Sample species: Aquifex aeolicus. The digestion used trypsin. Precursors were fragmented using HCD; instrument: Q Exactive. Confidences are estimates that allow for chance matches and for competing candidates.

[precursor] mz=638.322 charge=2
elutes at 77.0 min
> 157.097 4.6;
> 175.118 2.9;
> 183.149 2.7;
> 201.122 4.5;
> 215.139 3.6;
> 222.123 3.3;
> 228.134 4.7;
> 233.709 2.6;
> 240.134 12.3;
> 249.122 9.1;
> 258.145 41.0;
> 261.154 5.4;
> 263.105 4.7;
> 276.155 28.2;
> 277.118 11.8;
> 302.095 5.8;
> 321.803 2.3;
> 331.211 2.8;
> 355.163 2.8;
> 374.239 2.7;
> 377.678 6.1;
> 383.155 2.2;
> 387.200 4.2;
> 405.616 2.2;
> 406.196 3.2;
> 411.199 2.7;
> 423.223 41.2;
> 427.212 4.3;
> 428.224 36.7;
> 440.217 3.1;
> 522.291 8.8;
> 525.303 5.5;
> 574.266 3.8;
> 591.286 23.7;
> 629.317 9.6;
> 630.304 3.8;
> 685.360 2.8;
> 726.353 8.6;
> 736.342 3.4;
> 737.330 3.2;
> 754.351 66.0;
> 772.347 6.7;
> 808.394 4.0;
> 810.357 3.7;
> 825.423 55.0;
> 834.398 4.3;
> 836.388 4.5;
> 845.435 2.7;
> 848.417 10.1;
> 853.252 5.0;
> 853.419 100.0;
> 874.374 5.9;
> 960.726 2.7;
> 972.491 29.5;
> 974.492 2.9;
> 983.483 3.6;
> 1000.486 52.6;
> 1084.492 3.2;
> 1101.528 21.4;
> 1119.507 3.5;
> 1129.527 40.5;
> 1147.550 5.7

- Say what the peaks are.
  157.097 (int(VG)) | 249.122 (int(FE-CO)) | 258.145 (y(2)-H2O) | 276.155 (y(2)) | 277.118 (int(FE)) | 377.678 (b(6)^2) | 406.196 (y(3)-NH3) | 411.199 (b(4)-NH3) | 423.223 (y(3)) | 427.212 (b(7)^2) | 428.224 (b(4)) | 522.291 (y(4)) | 574.266 (b(5)-NH3) | 591.286 (b(5)) | 629.317 (precursor-H2O^2) | 685.360 (y(5)) | 726.353 (a(6)) | 736.342 (b(6)-H2O) | 737.330 (b(6)-NH3) | 754.351 (b(6)) | 825.423 (a(7)) | 836.388 (b(7)-NH3) | 848.417 (y(6)) | 853.419 (b(7)) | 972.491 (a(8)) | 1000.486 (b(8)) | 1101.528 (y(9)-H2O) | 1129.527 (b(9))

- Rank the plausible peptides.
  #1 RVGDYYVFEK [99%]